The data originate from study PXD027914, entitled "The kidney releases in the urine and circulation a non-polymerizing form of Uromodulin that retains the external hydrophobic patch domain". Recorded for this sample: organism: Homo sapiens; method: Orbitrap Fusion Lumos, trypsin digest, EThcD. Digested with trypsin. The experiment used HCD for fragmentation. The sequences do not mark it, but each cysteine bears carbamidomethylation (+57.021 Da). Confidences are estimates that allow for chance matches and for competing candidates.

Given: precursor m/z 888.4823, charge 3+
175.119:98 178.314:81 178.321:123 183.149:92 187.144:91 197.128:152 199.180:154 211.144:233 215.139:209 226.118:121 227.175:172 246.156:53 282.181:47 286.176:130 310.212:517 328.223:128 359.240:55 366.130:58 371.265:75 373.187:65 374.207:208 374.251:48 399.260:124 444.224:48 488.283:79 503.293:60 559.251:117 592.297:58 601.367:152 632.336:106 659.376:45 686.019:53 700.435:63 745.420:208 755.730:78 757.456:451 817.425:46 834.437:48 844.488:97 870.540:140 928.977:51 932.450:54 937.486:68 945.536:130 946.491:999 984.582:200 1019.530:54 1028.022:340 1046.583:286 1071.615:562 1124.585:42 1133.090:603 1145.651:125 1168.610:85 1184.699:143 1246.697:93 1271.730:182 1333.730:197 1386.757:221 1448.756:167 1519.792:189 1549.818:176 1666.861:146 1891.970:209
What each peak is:
| m/z | ion |
|---|---|
| 946.491 | y17²⁺ |
| 1133.090 | y20²⁺ |
| 310.212 | b3-H2O |
| 1028.022 | y18²⁺ |
| 1046.583 | y9 |
| 211.144 | PL internal |
| 1891.970 | y17 |
| 215.139 | b2 |
| 745.420 | y6 |
| 374.207 | PLY internal |
| 1333.730 | y12 |
| 1519.792 | y14 |
| 1448.756 | y13 |
| 197.128 | b2-H2O |
| 1666.861 | y15 |
| 286.176 | TLA internal |
| 945.536 | y8 |
| 328.223 | b3 |
| 1145.651 | y10 |
| 399.260 | b4 |
| 226.118 | PQ internal |
| 559.251 | PQFAD internal |
| 632.336 | y5 |
| 175.119 | y1 |
| 844.488 | y7 |
| 1246.697 | y11 |
| 183.149 | PL-CO internal |
| 187.144 | a2 |
| 1168.610 | y21²⁺ |
| 371.265 | a4 |
| 937.486 | y17-H2O²⁺ |
| 373.187 | PQF internal |
| 503.293 | y4 |
| 374.251 | y3 |
| 444.224 | PQFA internal |
| 282.181 | LAP internal |
| 1124.585 | y20-NH3²⁺ |
Proposed sequence: ITLAPLYPQFADSTVTTVIEEAKR
Match confidence: 0.95
PTMs: none; Chemical formula: C121H195N29O38; Theoretical neutral mass: 2662.4218 Da; Precursor error: +1.2 ppm; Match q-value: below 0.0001; Observed mass: 2662.425 Da
Looks chimeric with: LLYDSLSNLGVLEIAR (2+, m/z 888.50): b2 227.175, y2 246.156, y3 359.240, y4 488.283, b5 592.297, y5 601.367, y6 700.435, y7 757.456, y8 870.540, y9 984.582, y10 1071.615, y11 1184.699, y12 1271.730, y13 1386.757, y14 1549.818